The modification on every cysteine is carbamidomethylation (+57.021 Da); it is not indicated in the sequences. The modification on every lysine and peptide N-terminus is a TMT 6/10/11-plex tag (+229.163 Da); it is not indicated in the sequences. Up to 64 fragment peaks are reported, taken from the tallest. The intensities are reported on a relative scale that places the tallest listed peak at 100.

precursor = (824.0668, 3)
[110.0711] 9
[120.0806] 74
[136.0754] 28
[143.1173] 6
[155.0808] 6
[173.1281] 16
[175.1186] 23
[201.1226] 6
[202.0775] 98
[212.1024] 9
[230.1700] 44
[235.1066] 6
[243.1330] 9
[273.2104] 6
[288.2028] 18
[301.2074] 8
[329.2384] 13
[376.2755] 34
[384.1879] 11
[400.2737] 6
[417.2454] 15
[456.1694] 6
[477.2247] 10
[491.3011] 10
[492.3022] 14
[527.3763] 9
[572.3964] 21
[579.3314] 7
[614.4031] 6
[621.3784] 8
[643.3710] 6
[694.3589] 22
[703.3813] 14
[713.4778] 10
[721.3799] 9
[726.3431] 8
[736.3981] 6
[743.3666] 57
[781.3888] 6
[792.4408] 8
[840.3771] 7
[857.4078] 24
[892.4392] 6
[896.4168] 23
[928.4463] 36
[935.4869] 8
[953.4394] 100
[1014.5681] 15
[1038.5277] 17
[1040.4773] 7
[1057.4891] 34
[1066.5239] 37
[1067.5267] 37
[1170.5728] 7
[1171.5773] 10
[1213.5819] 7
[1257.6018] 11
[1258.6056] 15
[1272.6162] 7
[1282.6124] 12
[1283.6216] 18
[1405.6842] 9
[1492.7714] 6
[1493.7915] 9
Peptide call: VYSDSEGIFSIDANPNDELR (99%)
Molecular formula: C104[13C]4H165N26[15N]O39 | Monoisotopic mass: 2469.1863 Da | Bonds covered: 11 of 19 | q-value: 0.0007 | Protein match: Carboxypeptidase regulatory-like domain-containing protein (EU348_19805, A0A411DU76) | Residues: 53-72 | Measured neutral mass: 2469.179 Da
Marked peaks: 175.1186 = y_1; 288.2028 = y_2; 417.2454 = y_3; 743.3666 = y_6; 857.4078 = y_7; 928.4463 = y_8; 329.2384 = b_1; 492.3022 = b_2; 579.3314 = b_3; 694.3589 = b_4; 781.3888 = b_5; 726.3431 = y_6-NH3; 840.3771 = y_7-NH3; 456.1694 = internal PNDE; 120.0806 = immonium F; 136.0754 = immonium Y; 230.1700 = tag ion

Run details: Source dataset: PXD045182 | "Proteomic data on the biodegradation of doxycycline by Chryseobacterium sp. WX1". Sampled organism(s): Chryseobacterium sp. P567. Recorded for this sample: strain: WX1; material: cells; time: 24 h; medium: doxycycline degradation medium. Protein digestion was performed with trypsin. Instrument: Orbitrap Exploris 480; fragmentation: HCD.